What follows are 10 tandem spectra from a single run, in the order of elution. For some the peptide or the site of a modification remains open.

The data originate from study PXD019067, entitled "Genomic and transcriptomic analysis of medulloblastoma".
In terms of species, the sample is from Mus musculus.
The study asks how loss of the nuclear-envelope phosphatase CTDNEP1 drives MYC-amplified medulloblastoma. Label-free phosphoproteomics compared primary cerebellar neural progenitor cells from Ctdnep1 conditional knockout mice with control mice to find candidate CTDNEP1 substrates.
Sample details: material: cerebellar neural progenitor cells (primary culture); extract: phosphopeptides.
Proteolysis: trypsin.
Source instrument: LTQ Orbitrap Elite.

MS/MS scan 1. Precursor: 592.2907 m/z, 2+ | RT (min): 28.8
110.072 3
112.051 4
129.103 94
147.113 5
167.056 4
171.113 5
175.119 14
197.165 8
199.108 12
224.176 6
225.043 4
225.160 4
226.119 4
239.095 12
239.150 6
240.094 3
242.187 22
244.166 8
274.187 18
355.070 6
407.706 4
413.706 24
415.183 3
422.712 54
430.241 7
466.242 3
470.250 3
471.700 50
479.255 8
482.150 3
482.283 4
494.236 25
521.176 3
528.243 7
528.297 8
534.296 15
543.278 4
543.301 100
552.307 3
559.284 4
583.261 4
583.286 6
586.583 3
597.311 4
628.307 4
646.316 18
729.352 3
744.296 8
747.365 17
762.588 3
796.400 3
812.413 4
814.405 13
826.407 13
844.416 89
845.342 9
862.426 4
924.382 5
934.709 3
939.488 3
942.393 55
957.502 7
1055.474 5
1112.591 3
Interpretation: KLPTSESS[Phospho]VR, more likely than not; or KLPTSES[Phospho]SVR, less likely
The peaks do not settle the modification site.
Peak annotations (top candidate):
110.072 3 none
112.051 4 none
129.103 94 none
147.113 5 none
167.056 4 none
171.113 5 internal PT-CO
175.119 14 y1
197.165 8 none
199.108 12 internal PT
224.176 6 b2-H2O
225.043 4 none
225.160 4 b2-NH3
226.119 4 none
239.095 12 none
239.150 6 none
240.094 3 none
242.187 22 b2
244.166 8 none
274.187 18 y2
355.070 6 none
407.706 4 none
413.706 24 none
415.183 3 internal PTSE
422.712 54 y8-H3PO4++
430.241 7 y4-H3PO4
466.242 3 none
470.250 3 none
471.700 50 y8++
479.255 8 y9-H3PO4++
482.150 3 none
482.283 4 none
494.236 25 none
521.176 3 none
528.243 7 y9++
528.297 8 none
534.296 15 none
543.278 4 none
543.301 100 precursor-H3PO4++
552.307 3 none
559.284 4 y5-H3PO4
583.261 4 none
583.286 6 precursor-H2O++
586.583 3 none
597.311 4 none
628.307 4 none
646.316 18 y6-H3PO4
729.352 3 none
744.296 8 y6
747.365 17 y7-H3PO4
762.588 3 none
796.400 3 none
812.413 4 b8-H3PO4
814.405 13 none
826.407 13 none
844.416 89 y8-H3PO4
845.342 9 y7
862.426 4 none
924.382 5 y8-H2O
934.709 3 none
939.488 3 none
942.393 55 y8
957.502 7 y9-H3PO4
1055.474 5 y9
1112.591 3 none

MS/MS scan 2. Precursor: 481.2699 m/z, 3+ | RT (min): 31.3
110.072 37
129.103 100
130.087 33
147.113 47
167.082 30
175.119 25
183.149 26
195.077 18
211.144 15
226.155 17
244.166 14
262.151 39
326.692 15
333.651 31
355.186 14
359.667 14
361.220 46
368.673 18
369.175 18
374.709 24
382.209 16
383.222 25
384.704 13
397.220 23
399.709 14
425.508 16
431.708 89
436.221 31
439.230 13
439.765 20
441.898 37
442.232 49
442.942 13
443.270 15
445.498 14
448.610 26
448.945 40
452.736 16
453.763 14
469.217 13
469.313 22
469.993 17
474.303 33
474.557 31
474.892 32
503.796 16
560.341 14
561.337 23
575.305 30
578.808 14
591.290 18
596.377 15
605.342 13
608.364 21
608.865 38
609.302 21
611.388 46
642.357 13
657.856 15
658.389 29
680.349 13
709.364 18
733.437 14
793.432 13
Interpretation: KPISLGHPGS[Phospho]LKK, highly likely
Formula: C62H109N18O19P
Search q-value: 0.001
Peak annotations:
110.072 37 imm(H)
129.103 100 y1-H2O
130.087 33 y1-NH3
147.113 47 y1
167.082 30 none
175.119 25 none
183.149 26 none
195.077 18 none
211.144 15 none
226.155 17 b2
244.166 14 none
262.151 39 none
326.692 15 none
333.651 31 none
355.186 14 y6++
359.667 14 none
361.220 46 none
368.673 18 none
369.175 18 none
374.709 24 none
382.209 16 none
383.222 25 none
384.704 13 none
397.220 23 none
399.709 14 none
425.508 16 none
431.708 89 none
436.221 31 none
439.230 13 none
439.765 20 none
441.898 37 none
442.232 49 none
442.942 13 none
443.270 15 none
445.498 14 none
448.610 26 precursor-H3PO4+++
448.945 40 precursor-H3PO4+++ isotope
452.736 16 none
453.763 14 none
469.217 13 none
469.313 22 none
469.993 17 none
474.303 33 none
474.557 31 none
474.892 32 none
503.796 16 none
560.341 14 none
561.337 23 none
575.305 30 none
578.808 14 none
591.290 18 none
596.377 15 b6
605.342 13 none
608.364 21 y12-H3PO4++
608.865 38 none
609.302 21 none
611.388 46 y6-H3PO4
642.357 13 none
657.856 15 none
658.389 29 none
680.349 13 none
709.364 18 y6
733.437 14 b7
793.432 13 none

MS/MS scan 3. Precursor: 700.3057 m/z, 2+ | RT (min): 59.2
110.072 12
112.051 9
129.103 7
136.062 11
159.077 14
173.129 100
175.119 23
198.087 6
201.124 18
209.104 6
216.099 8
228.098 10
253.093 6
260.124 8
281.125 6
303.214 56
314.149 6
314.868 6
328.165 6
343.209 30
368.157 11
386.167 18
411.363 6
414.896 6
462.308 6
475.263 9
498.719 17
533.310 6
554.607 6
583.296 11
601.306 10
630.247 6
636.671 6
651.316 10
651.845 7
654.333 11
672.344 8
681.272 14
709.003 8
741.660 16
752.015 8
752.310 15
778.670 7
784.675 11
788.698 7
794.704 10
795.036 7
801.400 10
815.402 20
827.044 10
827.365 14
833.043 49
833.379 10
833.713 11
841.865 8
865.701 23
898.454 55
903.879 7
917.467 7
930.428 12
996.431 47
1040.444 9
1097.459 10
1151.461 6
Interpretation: TGTGSPFAGNS[Phospho]PAR, almost certain
Formula: C55H87N18O23P
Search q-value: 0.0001
Peak annotations:
110.072 12 none
112.051 9 none
129.103 7 none
136.062 11 none
159.077 14 b2
173.129 100 none
175.119 23 y1
198.087 6 internal GTG-H2O
201.124 18 none
209.104 6 none
216.099 8 internal GTG
228.098 10 none
253.093 6 none
260.124 8 b3
281.125 6 none
303.214 56 none
314.149 6 none
314.868 6 none
328.165 6 none
343.209 30 y3
368.157 11 none
386.167 18 b5-H2O
411.363 6 none
414.896 6 none
462.308 6 none
475.263 9 none
498.719 17 y9++
533.310 6 none
554.607 6 none
583.296 11 y6-H3PO4
601.306 10 none
630.247 6 none
636.671 6 none
651.316 10 precursor-H3PO4++
651.845 7 none
654.333 11 y7-H3PO4
672.344 8 none
681.272 14 y6
709.003 8 none
741.660 16 none
752.015 8 none
752.310 15 y7
778.670 7 none
784.675 11 none
788.698 7 none
794.704 10 none
795.036 7 none
801.400 10 y8-H3PO4
815.402 20 none
827.044 10 none
827.365 14 none
833.043 49 none
833.379 10 none
833.713 11 none
841.865 8 none
865.701 23 none
898.454 55 y9-H3PO4
903.879 7 none
917.467 7 none
930.428 12 none
996.431 47 y9
1040.444 9 none
1097.459 10 none
1151.461 6 none

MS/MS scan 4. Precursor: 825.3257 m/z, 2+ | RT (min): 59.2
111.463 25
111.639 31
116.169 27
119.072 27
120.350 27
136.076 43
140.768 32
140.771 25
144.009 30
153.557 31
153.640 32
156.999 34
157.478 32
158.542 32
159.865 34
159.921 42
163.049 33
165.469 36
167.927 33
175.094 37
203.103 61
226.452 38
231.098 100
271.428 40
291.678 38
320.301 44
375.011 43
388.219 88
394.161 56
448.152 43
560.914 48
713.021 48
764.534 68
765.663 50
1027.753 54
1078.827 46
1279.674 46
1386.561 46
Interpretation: TEYVC[Carbamidomethyl]DS[Phospho]PTEGPSK, about even
Peak annotations:
111.463 25 none
111.639 31 none
116.169 27 none
119.072 27 none
120.350 27 none
136.076 43 imm(Y)
140.768 32 none
140.771 25 none
144.009 30 none
153.557 31 none
153.640 32 none
156.999 34 none
157.478 32 none
158.542 32 none
159.865 34 none
159.921 42 none
163.049 33 none
165.469 36 none
167.927 33 none
175.094 37 none
203.103 61 a2
226.452 38 none
231.098 100 b2
271.428 40 none
291.678 38 none
320.301 44 none
375.011 43 none
388.219 88 y4
394.161 56 b3
448.152 43 none
560.914 48 none
713.021 48 none
764.534 68 none
765.663 50 none
1027.753 54 none
1078.827 46 none
1279.674 46 none
1386.561 46 none

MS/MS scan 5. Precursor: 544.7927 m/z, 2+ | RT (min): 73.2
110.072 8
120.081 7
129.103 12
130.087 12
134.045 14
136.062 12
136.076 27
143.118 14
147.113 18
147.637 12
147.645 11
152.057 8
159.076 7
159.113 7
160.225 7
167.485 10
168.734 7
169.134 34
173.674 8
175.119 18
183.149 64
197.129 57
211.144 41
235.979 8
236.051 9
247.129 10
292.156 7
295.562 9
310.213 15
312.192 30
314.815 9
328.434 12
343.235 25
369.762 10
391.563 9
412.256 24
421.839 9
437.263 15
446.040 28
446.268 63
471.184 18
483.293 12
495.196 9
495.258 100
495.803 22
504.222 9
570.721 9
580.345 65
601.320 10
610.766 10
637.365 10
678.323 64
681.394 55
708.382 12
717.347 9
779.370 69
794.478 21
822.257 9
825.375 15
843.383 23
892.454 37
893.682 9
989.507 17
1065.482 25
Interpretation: VPITPAS[Phospho]PVK, almost certain
Formula: C47H82N11O16P
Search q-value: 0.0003
Peak annotations:
110.072 8 none
120.081 7 none
129.103 12 y1-H2O
130.087 12 y1-NH3
134.045 14 none
136.062 12 none
136.076 27 none
143.118 14 none
147.113 18 y1
147.637 12 none
147.645 11 none
152.057 8 none
159.076 7 none
159.113 7 none
160.225 7 none
167.485 10 none
168.734 7 none
169.134 34 a2
173.674 8 none
175.119 18 none
183.149 64 internal PI-CO
197.129 57 b2
211.144 41 internal PI
235.979 8 none
236.051 9 none
247.129 10 none
292.156 7 none
295.562 9 none
310.213 15 b3
312.192 30 internal PIT
314.815 9 none
328.434 12 none
343.235 25 y3
369.762 10 none
391.563 9 none
412.256 24 y4-H3PO4
421.839 9 none
437.263 15 none
446.040 28 none
446.268 63 y9-H3PO4++
471.184 18 none
483.293 12 y5-H3PO4
495.196 9 none
495.258 100 y9++
495.803 22 precursor-H3PO4++
504.222 9 none
570.721 9 none
580.345 65 y6-H3PO4
601.320 10 none
610.766 10 none
637.365 10 none
678.323 64 y6
681.394 55 y7-H3PO4
708.382 12 none
717.347 9 none
779.370 69 y7
794.478 21 y8-H3PO4
822.257 9 none
825.375 15 none
843.383 23 none
892.454 37 y8
893.682 9 none
989.507 17 y9
1065.482 25 none

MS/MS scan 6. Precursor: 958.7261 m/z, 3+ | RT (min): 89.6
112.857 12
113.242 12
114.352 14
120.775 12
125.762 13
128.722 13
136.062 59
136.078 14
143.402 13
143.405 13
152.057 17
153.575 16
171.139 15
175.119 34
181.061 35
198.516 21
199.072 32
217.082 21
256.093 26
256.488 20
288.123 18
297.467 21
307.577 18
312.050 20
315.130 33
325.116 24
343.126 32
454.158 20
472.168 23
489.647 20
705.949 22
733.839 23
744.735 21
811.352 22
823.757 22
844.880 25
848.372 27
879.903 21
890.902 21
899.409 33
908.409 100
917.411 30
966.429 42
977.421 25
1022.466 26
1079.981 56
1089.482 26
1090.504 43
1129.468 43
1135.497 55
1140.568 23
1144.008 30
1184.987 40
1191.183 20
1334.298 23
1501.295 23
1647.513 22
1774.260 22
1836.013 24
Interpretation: ESGSEQDLDGAGERAS[Phospho]DLEEEENATR, highly likely
Formula: C108H173N34O56P
Peak annotations:
112.857 12 none
113.242 12 none
114.352 14 none
120.775 12 none
125.762 13 none
128.722 13 none
136.062 59 none
136.078 14 none
143.402 13 none
143.405 13 none
152.057 17 none
153.575 16 none
171.139 15 none
175.119 34 y1
181.061 35 none
198.516 21 none
199.072 32 b2-H2O
217.082 21 b2
256.093 26 b3-H2O
256.488 20 none
288.123 18 none
297.467 21 none
307.577 18 none
312.050 20 none
315.130 33 internal ENA
325.116 24 none
343.126 32 b4-H2O
454.158 20 none
472.168 23 b5-H2O
489.647 20 none
705.949 22 none
733.839 23 none
744.735 21 none
811.352 22 none
823.757 22 none
844.880 25 none
848.372 27 y7
879.903 21 y16-H3PO4++
890.902 21 none
899.409 33 none
908.409 100 y17-H3PO4++
917.411 30 none
966.429 42 none
977.421 25 y8
1022.466 26 y19-H3PO4++
1079.981 56 y20-H3PO4++
1089.482 26 none
1090.504 43 y9
1129.468 43 none
1135.497 55 none
1140.568 23 none
1144.008 30 y21-H3PO4++
1184.987 40 none
1191.183 20 none
1334.298 23 none
1501.295 23 none
1647.513 22 none
1774.260 22 none
1836.013 24 none

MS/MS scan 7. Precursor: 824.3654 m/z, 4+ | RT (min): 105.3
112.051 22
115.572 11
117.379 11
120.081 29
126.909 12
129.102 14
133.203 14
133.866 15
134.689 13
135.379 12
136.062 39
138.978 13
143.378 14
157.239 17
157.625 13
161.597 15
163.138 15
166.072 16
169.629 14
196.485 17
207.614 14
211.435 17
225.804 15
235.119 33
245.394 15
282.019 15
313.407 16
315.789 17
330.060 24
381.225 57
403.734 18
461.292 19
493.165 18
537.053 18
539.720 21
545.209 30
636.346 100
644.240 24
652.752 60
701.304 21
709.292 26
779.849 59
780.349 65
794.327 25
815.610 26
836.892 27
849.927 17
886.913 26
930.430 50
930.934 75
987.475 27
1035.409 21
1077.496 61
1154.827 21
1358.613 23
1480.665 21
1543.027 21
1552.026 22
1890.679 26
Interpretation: T[Phospho]PSELHNDNFSLSTIAEGSHPNDDPSAPHK, about even; or TPS[Phospho]ELHNDNFSLSTIAEGSHPNDDPSAPHK, less likely
The peaks do not settle the modification site.
Peak annotations (top candidate):
112.051 22 none
115.572 11 none
117.379 11 none
120.081 29 imm(F)
126.909 12 none
129.102 14 y1-H2O
133.203 14 none
133.866 15 none
134.689 13 none
135.379 12 none
136.062 39 none
138.978 13 none
143.378 14 none
157.239 17 none
157.625 13 none
161.597 15 none
163.138 15 none
166.072 16 none
169.629 14 none
196.485 17 none
207.614 14 none
211.435 17 none
225.804 15 none
235.119 33 none
245.394 15 none
282.019 15 none
313.407 16 none
315.789 17 none
330.060 24 none
381.225 57 y3
403.734 18 none
461.292 19 none
493.165 18 none
537.053 18 none
539.720 21 none
545.209 30 none
636.346 100 y6
644.240 24 none
652.752 60 b11-H2O++
701.304 21 none
709.292 26 b12-H2O++
779.849 59 y15++
780.349 65 y15++ isotope
794.327 25 none
815.610 26 none
836.892 27 none
849.927 17 none
886.913 26 y17++
930.430 50 y18++
930.934 75 y18++ isotope
987.475 27 none
1035.409 21 none
1077.496 61 y10
1154.827 21 none
1358.613 23 y13
1480.665 21 none
1543.027 21 none
1552.026 22 none
1890.679 26 none

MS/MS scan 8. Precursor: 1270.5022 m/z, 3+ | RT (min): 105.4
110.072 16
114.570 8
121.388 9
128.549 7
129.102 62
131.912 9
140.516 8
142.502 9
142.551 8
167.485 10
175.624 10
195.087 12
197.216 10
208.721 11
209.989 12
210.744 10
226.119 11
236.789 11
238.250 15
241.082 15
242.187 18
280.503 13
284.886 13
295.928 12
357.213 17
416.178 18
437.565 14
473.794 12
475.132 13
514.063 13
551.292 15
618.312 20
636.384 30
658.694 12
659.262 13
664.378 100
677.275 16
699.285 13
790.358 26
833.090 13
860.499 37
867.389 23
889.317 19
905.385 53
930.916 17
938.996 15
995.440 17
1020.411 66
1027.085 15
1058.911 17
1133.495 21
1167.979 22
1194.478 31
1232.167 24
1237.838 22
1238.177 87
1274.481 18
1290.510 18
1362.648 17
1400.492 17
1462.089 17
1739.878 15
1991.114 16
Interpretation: LKDLGHPVEEEDES[Phospho]GDQEDDDDEIDDGDKDQDI, highly likely
Formula: C149H226N39O76P
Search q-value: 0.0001
Peak annotations:
110.072 16 imm(H)
114.570 8 none
121.388 9 none
128.549 7 none
129.102 62 none
131.912 9 none
140.516 8 none
142.502 9 none
142.551 8 none
167.485 10 none
175.624 10 none
195.087 12 none
197.216 10 none
208.721 11 none
209.989 12 none
210.744 10 none
226.119 11 none
236.789 11 none
238.250 15 none
241.082 15 none
242.187 18 b2
280.503 13 none
284.886 13 none
295.928 12 none
357.213 17 b3
416.178 18 internal DGDK
437.565 14 none
473.794 12 none
475.132 13 internal EDDD
514.063 13 none
551.292 15 none
618.312 20 y5
636.384 30 a6
658.694 12 none
659.262 13 none
664.378 100 b6
677.275 16 none
699.285 13 internal PVEEED
790.358 26 y7
833.090 13 none
860.499 37 b8
867.389 23 none
889.317 19 none
905.385 53 y8
930.916 17 b17-H3PO4++
938.996 15 none
995.440 17 b18-H3PO4++
1020.411 66 y9
1027.085 15 none
1058.911 17 none
1133.495 21 y10
1167.979 22 b21-H3PO4++
1194.478 31 none
1232.167 24 none
1237.838 22 precursor-H3PO4+++
1238.177 87 precursor-H3PO4+++ isotope
1274.481 18 b22++
1290.510 18 none
1362.648 17 b12
1400.492 17 none
1462.089 17 none
1739.878 15 none
1991.114 16 none

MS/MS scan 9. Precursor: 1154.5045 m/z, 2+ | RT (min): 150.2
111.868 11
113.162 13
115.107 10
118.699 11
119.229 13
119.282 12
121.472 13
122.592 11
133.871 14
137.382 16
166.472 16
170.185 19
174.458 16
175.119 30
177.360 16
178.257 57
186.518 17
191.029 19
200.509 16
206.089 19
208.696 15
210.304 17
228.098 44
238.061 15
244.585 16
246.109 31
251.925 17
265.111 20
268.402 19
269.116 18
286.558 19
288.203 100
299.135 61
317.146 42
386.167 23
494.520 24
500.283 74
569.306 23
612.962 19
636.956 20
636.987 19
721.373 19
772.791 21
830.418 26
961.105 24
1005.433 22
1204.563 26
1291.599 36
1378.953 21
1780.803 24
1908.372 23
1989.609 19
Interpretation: SASAISSDSISTSADNFS[Phospho]PDLR, highly likely
Formula: C91H147N26O42P
Peak annotations:
111.868 11 none
113.162 13 none
115.107 10 none
118.699 11 none
119.229 13 none
119.282 12 none
121.472 13 none
122.592 11 none
133.871 14 none
137.382 16 none
166.472 16 none
170.185 19 none
174.458 16 none
175.119 30 y1
177.360 16 none
178.257 57 none
186.518 17 none
191.029 19 none
200.509 16 none
206.089 19 none
208.696 15 none
210.304 17 none
228.098 44 b3-H2O
238.061 15 none
244.585 16 none
246.109 31 b3
251.925 17 none
265.111 20 none
268.402 19 none
269.116 18 none
286.558 19 none
288.203 100 y2
299.135 61 b4-H2O
317.146 42 b4
386.167 23 none
494.520 24 none
500.283 74 y4
569.306 23 y5-H3PO4
612.962 19 none
636.956 20 none
636.987 19 none
721.373 19 none
772.791 21 none
830.418 26 y7-H3PO4
961.105 24 none
1005.433 22 none
1204.563 26 y11-H3PO4
1291.599 36 y12-H3PO4
1378.953 21 none
1780.803 24 y17-H3PO4
1908.372 23 none
1989.609 19 none

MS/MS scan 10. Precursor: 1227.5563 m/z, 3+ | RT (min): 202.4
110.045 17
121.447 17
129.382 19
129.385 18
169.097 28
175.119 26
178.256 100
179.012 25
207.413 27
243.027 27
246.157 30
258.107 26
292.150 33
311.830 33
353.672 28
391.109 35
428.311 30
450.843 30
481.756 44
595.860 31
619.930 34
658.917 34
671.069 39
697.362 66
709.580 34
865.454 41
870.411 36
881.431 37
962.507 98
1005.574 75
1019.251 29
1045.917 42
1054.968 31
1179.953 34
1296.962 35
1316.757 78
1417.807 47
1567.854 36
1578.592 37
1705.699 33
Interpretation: APEGDDFLS[Phospho]LHADSDGEGALQVDLGEPPAPPAADAR, about even; or APEGDDFLSLHADS[Phospho]DGEGALQVDLGEPPAPPAADAR, less likely
The peaks do not settle the modification site.
Peak annotations (top candidate):
110.045 17 none
121.447 17 none
129.382 19 none
129.385 18 none
169.097 28 b2
175.119 26 y1
178.256 100 none
179.012 25 none
207.413 27 none
243.027 27 none
246.157 30 y2
258.107 26 internal EGA
292.150 33 none
311.830 33 none
353.672 28 none
391.109 35 none
428.311 30 none
450.843 30 none
481.756 44 y10++
595.860 31 none
619.930 34 none
658.917 34 none
671.069 39 none
697.362 66 y7
709.580 34 none
865.454 41 y9
870.411 36 none
881.431 37 none
962.507 98 y10
1005.574 75 none
1019.251 29 none
1045.917 42 none
1054.968 31 none
1179.953 34 none
1296.962 35 none
1316.757 78 none
1417.807 47 none
1567.854 36 none
1578.592 37 none
1705.699 33 none